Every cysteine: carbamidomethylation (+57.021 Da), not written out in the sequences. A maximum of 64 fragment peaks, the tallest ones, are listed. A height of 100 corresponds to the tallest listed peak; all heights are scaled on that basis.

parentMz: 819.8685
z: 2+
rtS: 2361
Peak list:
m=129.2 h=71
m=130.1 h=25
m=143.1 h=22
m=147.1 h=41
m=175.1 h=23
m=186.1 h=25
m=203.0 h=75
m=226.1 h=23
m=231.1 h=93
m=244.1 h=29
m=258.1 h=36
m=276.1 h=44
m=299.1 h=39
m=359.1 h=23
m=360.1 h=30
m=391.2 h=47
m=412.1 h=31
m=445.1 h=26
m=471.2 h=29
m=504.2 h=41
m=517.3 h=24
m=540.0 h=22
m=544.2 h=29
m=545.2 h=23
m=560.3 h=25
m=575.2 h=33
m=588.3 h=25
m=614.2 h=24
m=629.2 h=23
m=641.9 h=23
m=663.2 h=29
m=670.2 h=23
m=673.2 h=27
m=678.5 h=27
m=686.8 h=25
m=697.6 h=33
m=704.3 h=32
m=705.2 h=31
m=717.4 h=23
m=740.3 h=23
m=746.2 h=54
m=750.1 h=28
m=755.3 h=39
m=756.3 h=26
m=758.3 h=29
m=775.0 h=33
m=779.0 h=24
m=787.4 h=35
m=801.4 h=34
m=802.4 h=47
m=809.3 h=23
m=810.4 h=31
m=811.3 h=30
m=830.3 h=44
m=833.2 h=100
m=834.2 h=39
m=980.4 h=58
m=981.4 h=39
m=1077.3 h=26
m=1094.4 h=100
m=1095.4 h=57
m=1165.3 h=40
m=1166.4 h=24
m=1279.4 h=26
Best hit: TEENANFSNQLDEK
Confidence: 99%
Mods: none | Chemical formula: C67H103N19O29 | Calculated mass: 1637.7169 Da | Precursor mass error: +3.4 ppm | Matched intensity: 45% | Organism: Exaiptasia diaphana | Order taken from the database: T1-E2, N9-Q10
Annotation: y(1)-H2O+ 129.2, y(1)+ 147.1, a(2)+ 203.0, b(2)+ 231.1, y(2)+ 276.1, b(3)+ 360.1, y(3)+ 391.2, y(4)+ 504.2, y(5)-H2O+ 614.2, y(6)+ 746.2, y(7)+ 833.2, y(7)+ isotope 834.2, y(8)+ 980.4, y(8)+ isotope 981.4, y(9)-NH3+ 1077.3, y(9)+ 1094.4, y(9)+ isotope 1095.4, y(10)+ 1165.3, y(10)+ isotope 1166.4, y(11)+ 1279.4

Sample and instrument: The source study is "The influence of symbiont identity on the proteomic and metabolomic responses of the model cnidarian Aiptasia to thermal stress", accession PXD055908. Organism of origin: Exaiptasia diaphana. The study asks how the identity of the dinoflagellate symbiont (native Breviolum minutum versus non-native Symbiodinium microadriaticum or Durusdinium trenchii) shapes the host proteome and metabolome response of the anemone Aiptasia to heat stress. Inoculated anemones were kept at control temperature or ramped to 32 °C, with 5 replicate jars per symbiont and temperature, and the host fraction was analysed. Conditions of this sample: material: host tissue fraction (symbionts removed). The enzyme used for digestion was trypsin. The instrument in this experiment was Orbitrap Fusion Lumos; ions were fragmented by HCD. MS2 resolution: low (0.5 m/z tolerance).